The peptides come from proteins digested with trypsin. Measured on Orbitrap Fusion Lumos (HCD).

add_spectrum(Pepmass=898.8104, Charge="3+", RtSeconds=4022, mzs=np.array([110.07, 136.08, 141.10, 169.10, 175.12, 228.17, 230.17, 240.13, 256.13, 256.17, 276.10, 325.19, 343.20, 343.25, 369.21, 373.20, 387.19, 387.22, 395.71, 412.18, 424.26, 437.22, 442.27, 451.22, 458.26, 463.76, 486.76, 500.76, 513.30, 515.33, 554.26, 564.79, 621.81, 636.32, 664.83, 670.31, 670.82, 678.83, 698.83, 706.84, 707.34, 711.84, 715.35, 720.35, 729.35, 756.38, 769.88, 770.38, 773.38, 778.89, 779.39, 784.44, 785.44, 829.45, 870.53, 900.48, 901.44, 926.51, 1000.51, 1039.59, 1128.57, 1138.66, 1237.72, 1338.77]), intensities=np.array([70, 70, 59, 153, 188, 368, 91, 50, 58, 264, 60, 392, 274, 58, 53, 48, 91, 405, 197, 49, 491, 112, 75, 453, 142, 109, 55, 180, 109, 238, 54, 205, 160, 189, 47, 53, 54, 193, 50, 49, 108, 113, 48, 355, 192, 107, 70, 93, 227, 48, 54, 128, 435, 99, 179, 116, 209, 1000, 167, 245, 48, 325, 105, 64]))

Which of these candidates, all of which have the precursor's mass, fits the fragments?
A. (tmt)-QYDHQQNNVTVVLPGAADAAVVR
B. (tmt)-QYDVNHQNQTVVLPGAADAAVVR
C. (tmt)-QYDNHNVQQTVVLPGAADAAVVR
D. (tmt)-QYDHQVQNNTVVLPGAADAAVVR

(D)
Count the b and y ions that match: 17 for A, 13 for B, 13 for C and 22 for D.

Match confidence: 0.99
Identified fragments:
y1: 175.12
y5: 515.33
y9: 829.45
y10: 926.51
y10++: 463.76
y11: 1039.59
y12: 1138.66
y13: 1237.72
y14: 1338.77
b3: 636.32
b4: 773.38
b4++: 387.19
b5: 901.44
b5++: 451.22
b6: 1000.51
b6++: 500.76
b7: 1128.57
b7++: 564.79
b8++: 621.81
b9++: 678.83
b10++: 729.35
b11++: 778.89
b9-NH3++: 670.31
b10-H2O++: 720.35
b11-H2O++: 769.88
b11-NH3++: 770.38
int. PGAAD: 412.18
imm(H): 110.07
imm(Y): 136.08
tag ion: 230.17
b9-NH3++ 13C: 670.82
b11++ 13C: 779.39